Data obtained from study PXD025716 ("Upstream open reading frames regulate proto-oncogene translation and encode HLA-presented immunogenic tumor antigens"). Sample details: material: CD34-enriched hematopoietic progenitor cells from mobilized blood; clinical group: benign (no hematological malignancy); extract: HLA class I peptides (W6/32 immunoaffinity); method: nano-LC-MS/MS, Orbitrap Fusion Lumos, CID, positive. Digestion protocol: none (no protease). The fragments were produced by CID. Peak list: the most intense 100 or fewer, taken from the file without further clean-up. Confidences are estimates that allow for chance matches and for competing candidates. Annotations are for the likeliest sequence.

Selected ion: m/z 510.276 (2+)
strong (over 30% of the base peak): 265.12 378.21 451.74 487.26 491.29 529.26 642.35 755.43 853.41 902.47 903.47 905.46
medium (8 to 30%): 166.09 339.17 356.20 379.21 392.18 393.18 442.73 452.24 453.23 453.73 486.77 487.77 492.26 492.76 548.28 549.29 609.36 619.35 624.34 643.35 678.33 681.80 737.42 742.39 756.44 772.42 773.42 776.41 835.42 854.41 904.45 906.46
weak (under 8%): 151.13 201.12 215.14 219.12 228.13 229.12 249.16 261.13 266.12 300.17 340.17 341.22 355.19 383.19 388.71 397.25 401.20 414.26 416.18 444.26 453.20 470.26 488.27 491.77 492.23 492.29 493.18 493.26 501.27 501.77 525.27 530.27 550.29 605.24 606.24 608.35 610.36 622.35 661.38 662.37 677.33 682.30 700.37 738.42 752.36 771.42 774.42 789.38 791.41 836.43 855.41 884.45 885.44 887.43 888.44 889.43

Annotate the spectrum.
[(265.12, "y2"), (378.21, "y3"), (491.29, "y4"), (619.35, "y5"), (835.42, "y7"), (401.20, "b4"), (529.26, "b5"), (642.35, "b6"), (755.43, "b7"), (902.47, "b8"), (201.12, "y2-CH4SO"), (771.42, "y7-CH4SO"), (383.19, "b4-H2O"), (624.34, "b6-H2O"), (737.42, "b7-H2O"), (884.45, "b8-H2O"), (885.44, "b8-NH3"), (501.27, "precursor-H2O++"), (261.13, "internal LM[Oxidation]"), (266.12, "y2 isotope"), (379.21, "y3 isotope"), (530.27, "b5 isotope"), (643.35, "b6 isotope"), (756.44, "b7 isotope"), (836.43, "y7 isotope"), (903.47, "b8 isotope")]

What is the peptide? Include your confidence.
ALSEQILM[Oxidation]V (confident, 99%)

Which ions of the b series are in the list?
b4, b5, b6, b7 and b8.

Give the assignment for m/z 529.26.
m/z 529.26, ion b5, the first 5 residues (ALSEQ), charge 1+.

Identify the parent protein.
Nuclear receptor-interacting protein 1 (NRIP1, P48552), residues 745 to 753.